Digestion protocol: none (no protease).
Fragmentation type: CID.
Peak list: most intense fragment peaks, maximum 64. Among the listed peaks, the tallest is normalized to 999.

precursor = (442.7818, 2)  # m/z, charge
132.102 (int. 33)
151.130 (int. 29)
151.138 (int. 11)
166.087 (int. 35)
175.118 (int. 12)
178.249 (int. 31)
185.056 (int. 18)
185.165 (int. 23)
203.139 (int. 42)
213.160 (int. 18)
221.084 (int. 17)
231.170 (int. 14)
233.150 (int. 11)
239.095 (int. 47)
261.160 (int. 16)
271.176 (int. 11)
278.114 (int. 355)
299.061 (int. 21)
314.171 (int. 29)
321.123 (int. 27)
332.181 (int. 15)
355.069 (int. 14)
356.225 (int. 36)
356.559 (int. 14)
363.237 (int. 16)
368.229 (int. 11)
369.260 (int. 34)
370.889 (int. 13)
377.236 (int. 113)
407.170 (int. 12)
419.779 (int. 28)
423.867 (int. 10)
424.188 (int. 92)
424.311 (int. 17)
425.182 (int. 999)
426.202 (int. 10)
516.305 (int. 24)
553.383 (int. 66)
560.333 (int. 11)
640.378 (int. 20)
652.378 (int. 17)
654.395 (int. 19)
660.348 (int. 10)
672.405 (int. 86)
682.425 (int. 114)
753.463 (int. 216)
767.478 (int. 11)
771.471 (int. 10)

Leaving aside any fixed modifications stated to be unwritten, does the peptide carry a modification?
No.

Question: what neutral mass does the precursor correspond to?
883.549 Da; that is (m/z − 1.00728) times 2.

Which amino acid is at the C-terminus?
L/I (leucine or isoleucine).

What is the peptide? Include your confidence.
{"IVRIAEAL": "very strong"}

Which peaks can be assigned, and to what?
753.463 -> b7, 682.425 -> b6, 377.236 -> b7²⁺, 672.405 -> y6, 553.383 -> b5, 203.139 -> y2, 369.260 -> b3, 132.102 -> y1, 314.171 -> y3-H2O, 516.305 -> y5, 185.165 -> a2, 654.395 -> y6-H2O, 213.160 -> b2, 332.181 -> y3, 368.229 -> b7-H2O²⁺, 771.471 -> y7

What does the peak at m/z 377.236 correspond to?
The peak at m/z 377.236 is b7²⁺: the first 7 residues (IVRIAEA), charge 2+.

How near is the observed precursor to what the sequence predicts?
Error in ppm: -0.1 (calculated m/z 442.7818).